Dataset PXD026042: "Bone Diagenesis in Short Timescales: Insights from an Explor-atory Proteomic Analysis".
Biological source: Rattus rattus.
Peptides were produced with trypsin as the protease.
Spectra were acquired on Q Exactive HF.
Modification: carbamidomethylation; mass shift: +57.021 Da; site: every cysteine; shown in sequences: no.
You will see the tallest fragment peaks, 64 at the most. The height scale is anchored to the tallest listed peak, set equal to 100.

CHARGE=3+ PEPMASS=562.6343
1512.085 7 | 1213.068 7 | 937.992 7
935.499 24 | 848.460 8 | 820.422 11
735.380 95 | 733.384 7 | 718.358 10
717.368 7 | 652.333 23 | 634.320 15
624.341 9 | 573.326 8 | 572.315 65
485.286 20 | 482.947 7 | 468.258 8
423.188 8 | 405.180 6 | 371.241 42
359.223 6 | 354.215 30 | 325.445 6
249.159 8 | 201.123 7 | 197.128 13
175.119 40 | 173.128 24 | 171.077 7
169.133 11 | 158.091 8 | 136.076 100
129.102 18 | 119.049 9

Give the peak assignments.
175.119: y1; 371.241: y3; 485.286: y4; 572.315: y5; 735.380: y6; 848.460: y7; 935.499: y8; 468.258: y8^2; 652.333: b6; 158.091: y1-NH3; 354.215: y3-NH3; 717.368: y6-H2O; 718.358: y6-NH3; 634.320: b6-H2O; 733.384: b7-H2O; 820.422: b8-H2O; 624.341: a6; 169.133: int PV-CO; 173.128: int SL-CO; 197.128: int PV; 201.123: int SL; 423.188: int SYTA; 136.076: immonium Y

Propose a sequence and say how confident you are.
KTSYTAVSLYSNPVR
Est. probability: 0.99

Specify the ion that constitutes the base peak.
The ion immonium Y gives the peak at m/z 136.076; it corresponds to the immonium ion of tyrosine.